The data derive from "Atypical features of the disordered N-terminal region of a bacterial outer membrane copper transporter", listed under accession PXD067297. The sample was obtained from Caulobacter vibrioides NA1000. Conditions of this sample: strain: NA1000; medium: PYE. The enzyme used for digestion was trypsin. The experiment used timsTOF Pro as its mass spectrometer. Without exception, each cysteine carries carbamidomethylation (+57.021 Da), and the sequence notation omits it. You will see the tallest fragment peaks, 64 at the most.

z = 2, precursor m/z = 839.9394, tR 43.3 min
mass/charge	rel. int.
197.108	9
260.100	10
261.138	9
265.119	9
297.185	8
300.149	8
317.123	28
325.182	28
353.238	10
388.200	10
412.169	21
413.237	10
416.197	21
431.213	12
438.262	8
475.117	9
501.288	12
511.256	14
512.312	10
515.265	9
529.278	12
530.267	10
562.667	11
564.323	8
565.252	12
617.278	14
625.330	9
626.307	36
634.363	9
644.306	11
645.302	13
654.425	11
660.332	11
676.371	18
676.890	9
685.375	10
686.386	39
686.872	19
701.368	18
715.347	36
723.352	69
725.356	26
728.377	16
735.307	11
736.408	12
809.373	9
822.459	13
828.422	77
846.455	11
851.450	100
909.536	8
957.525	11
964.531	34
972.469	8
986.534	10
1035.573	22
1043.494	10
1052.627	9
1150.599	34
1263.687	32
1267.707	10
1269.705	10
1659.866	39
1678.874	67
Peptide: VGCVIDAIKPTLTYE
Confidence: almost certain, 99%
Mods: only the fixed ones
Elemental formula: C75H123N17O24S
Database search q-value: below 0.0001
From protein: Uncharacterized protein (CCNA_01026, A0A0H3C6A8)
Residues the ladder does not order: V1-C3, T11-L12, T13-E15
Annotation: y3 412.169; y5 626.307; y6 723.352; y7 851.450; y8 964.531; y9 1035.573; y10 1150.599; y11 1263.687; b3 317.123; b4 416.197; b5 529.278; b6 644.306; b7 715.347; b8 828.422; b12 1267.707; b12(2+) 634.363; b13-NH3(2+) 676.371; a4 388.200; a5 501.288; precursor 1678.874; TY internal 265.119; IDAI internal 413.237